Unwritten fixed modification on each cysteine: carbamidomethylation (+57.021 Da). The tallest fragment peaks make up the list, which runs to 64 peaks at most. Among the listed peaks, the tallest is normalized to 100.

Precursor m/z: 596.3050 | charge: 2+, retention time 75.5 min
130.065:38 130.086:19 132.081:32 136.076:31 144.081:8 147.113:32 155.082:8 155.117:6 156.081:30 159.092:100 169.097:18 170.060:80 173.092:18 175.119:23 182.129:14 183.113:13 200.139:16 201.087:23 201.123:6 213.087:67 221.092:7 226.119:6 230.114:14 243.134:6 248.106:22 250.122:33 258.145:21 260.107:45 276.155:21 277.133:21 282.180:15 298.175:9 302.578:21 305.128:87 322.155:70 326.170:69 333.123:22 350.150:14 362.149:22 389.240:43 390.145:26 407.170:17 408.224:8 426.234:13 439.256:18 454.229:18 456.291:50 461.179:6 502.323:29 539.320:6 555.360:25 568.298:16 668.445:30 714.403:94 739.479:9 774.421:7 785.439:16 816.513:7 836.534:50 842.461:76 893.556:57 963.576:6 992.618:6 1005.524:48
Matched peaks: [(130.086, "y1-NH3"), (136.076, "imm. Y"), (147.113, "y1"), (159.092, "imm. W"), (226.119, "internal-GAP"), (258.145, "y2-H2O"), (276.155, "y2"), (322.155, "a2"), (326.170, "internal-PDI"), (350.150, "b2"), (389.240, "y3"), (407.170, "b3"), (439.256, "internal-PDIL"), (502.323, "y4"), (568.298, "internal-PDILE"), (714.403, "y6"), (785.439, "y7"), (842.461, "y8"), (1005.524, "y9")]
Peptide: WYGAPDILEK 0.99
Modifications: none
Calculated monoisotopic mass: 1190.5972 Da
Precursor mass error: -1.4 ppm
Explained intensity: 41%
Measured neutral mass: 1190.595 Da
Order not fixed by the main ion series: P5-D6
Likely also present: EAVGPALVPALR, charge 2, m/z 596.86; its peaks: y1 175.119, b2 201.087, b5 454.229, y4 456.291, y5 555.360, y6 668.445, y7 739.479, y8 836.534, y9 893.556, y10 992.618

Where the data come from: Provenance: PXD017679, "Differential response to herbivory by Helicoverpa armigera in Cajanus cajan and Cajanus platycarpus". The specimen is from Cajanus cajan. Sample conditions: material: leaf. Digestion: trypsin. Instrument used: Q Exactive HF.